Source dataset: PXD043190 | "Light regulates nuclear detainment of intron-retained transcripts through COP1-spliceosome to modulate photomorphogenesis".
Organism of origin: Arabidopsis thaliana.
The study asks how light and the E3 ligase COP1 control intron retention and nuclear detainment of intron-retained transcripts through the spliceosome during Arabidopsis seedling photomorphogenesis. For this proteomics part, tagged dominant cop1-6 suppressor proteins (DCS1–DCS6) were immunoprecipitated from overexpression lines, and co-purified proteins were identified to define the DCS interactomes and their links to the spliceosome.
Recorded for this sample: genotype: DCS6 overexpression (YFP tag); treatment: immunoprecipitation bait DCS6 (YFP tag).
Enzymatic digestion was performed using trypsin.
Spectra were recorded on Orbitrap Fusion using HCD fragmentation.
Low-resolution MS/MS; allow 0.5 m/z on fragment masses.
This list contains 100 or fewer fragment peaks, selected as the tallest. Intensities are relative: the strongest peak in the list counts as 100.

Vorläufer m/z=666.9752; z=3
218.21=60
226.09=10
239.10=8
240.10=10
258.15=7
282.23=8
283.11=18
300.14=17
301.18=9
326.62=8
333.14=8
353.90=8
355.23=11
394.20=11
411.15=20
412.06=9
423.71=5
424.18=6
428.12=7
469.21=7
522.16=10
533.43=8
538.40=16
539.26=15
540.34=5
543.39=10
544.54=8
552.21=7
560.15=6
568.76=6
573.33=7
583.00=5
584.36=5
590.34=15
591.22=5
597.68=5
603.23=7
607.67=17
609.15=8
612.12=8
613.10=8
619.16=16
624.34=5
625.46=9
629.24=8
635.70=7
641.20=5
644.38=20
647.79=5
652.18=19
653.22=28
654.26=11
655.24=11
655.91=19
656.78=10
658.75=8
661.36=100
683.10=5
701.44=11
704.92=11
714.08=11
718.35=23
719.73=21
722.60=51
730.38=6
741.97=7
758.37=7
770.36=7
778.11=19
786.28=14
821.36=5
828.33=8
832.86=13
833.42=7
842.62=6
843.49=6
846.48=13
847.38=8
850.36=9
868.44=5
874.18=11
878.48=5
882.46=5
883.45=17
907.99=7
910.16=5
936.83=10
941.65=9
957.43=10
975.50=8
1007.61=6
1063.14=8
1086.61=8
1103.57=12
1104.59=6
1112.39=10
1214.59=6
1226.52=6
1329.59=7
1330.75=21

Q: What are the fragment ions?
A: y2 +AK 218.21, y3 +D 333.14, y5 +QE 590.34, y6 +Q 718.35, y7 +K 846.48, y7^2+ 423.71, y8 +E 975.50, y9 +Q 1103.57, y9^2+ 552.21, y11 +PE 1329.59, y12^2+ +N 722.60, y13^2+ +Q 786.28, y14^2+ +Q 850.36, b3 +QGN 300.14, y5-17 573.33, y10-18 1214.59, b3-18 282.23, b3-17 283.11, b4-17 411.15, b15-18^2+ 882.46, precursor-18^3+ 661.36, y5 iso1 591.22, y7 iso1 847.38, y9 iso1 1104.59

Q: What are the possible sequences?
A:
1) QGNQQNPEQEKQQEDAK (confidence 99%)

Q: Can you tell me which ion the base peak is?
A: At m/z 661.36: precursor-18^3+, corresponding to the whole peptide after loss of water.

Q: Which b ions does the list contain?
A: b3.

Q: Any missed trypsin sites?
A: 1 missed: after K11.